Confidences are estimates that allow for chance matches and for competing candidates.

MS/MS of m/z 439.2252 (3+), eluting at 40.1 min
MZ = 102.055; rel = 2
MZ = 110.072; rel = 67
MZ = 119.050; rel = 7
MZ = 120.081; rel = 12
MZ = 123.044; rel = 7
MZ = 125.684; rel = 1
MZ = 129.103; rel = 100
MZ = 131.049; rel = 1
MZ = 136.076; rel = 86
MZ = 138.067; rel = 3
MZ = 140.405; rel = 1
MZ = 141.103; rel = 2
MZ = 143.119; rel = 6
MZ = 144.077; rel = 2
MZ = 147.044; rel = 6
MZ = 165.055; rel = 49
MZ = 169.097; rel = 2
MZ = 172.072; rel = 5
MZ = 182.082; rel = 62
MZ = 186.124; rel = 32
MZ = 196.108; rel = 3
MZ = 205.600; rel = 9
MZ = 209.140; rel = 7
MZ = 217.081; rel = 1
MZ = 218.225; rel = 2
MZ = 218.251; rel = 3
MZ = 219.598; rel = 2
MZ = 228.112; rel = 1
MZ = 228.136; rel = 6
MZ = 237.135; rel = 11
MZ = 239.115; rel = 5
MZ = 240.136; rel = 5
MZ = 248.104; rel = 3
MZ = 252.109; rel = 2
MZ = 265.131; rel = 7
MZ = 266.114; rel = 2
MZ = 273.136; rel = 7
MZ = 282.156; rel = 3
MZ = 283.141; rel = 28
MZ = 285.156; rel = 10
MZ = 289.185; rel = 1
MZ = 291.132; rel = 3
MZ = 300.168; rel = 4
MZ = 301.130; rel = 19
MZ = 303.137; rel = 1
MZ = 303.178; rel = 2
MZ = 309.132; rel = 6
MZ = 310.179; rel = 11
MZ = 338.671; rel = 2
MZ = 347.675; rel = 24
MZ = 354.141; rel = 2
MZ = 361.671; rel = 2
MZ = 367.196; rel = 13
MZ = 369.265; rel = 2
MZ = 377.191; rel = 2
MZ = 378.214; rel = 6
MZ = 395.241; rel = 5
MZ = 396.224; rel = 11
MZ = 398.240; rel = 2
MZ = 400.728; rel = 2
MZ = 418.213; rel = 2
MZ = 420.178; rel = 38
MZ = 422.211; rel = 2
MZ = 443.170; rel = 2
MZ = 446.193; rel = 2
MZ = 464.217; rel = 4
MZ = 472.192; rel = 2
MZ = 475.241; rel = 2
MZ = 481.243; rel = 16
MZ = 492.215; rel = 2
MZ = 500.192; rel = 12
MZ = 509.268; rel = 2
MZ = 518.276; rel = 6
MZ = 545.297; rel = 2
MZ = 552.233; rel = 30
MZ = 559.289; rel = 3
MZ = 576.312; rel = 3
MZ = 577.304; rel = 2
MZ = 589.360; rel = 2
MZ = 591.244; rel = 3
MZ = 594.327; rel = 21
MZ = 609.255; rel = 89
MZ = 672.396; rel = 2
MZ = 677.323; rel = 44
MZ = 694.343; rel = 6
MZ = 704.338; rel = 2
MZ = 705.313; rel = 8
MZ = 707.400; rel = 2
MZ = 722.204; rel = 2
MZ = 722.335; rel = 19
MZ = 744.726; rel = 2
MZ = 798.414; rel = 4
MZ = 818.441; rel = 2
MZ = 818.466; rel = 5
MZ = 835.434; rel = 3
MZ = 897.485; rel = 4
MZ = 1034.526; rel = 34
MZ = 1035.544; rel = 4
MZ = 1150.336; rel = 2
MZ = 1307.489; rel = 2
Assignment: HYHNGILNGKY [confident]
Molecular formula: C60H86N18O16
Mass error: +5.2 ppm
Intensity explained: 54%
Backbone bonds with an ion: 9 of 10
Stretches of unproven order: H1-Y2
Peak assignments:
110.072 Imm-H
136.076 Imm-Y
144.077 internal-NG-CO
172.072 internal-NG
182.082 y1+
186.124 internal-GK
219.598 b3++
228.136 internal-LN
252.109 internal-HN
273.136 a2+
285.156 internal-NGI
300.168 internal-NGK
301.130 b2+
309.132 internal-HNG
310.179 y2+
361.671 b6++
367.196 y3+
398.240 internal-NGIL
418.213 b7++
420.178 b3-H2O+
464.217 y4-NH3+
472.192 internal-YHNG
475.241 b8++
481.243 y4+
552.233 b4+
559.289 b10-NH3++
577.304 y5-NH3+
591.244 b5-H2O+
594.327 y5+
609.255 b5+
694.343 a6+
704.338 b6-H2O+
705.313 b6-NH3+
707.400 y6+
722.335 b6+
835.434 b7+

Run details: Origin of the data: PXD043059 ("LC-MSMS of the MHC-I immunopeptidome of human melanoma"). The biological material was derived from Homo sapiens. Conditions of this sample: extract: MHC class I immunoprecipitated peptides. Was there a digestion step? No, the peptides were measured without protease treatment. Run on orbitrap.